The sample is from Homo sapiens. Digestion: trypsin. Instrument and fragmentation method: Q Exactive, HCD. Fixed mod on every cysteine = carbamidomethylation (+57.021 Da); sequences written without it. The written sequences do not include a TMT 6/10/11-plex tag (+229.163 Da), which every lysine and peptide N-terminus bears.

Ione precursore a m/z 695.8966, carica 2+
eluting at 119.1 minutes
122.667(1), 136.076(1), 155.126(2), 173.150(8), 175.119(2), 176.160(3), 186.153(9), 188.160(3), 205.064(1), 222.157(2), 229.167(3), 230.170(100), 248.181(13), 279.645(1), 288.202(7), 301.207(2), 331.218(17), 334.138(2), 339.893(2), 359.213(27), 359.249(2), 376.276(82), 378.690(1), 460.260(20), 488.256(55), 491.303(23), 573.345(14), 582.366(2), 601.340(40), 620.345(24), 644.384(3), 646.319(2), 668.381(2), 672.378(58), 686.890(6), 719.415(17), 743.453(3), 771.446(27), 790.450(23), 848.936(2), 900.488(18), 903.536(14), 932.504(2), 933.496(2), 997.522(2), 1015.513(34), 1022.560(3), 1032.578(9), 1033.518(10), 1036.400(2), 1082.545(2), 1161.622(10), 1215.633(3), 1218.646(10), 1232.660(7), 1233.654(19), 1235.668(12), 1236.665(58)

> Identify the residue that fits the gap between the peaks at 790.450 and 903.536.
The spacing comes out at 113.086. That corresponds to leucine or isoleucine (L/I), residue mass 113.084.

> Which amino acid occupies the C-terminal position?
Residue: lysine (K).

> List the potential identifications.
- EELAVEDK: 0.99

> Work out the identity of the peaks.
230.170 -> tag ion; 331.218 -> a1; 359.213 -> b1; 359.249 -> y1-17; 376.276 -> y1; 460.260 -> a2; 488.256 -> b2; 491.303 -> y2; 573.345 -> a3; 601.340 -> b3; 620.345 -> y3; 644.384 -> a4; 672.378 -> b4; 686.890 -> p-18(2+); 719.415 -> y4; 743.453 -> a5; 771.446 -> b5; 790.450 -> y5; 900.488 -> b6; 903.536 -> y6; 1015.513 -> b7; 1032.578 -> y7

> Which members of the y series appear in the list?
y1, y2, y3, y4, y5, y6 and y7.

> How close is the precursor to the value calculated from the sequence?
Since the calculated m/z is 695.8951, the error works out to +2.1 ppm.

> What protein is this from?
ATP-binding cassette sub-family F member 1 (ABCF1, Q8NE71), residues 43 to 50.

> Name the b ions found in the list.
b1, b2, b3, b4, b5, b6 and b7.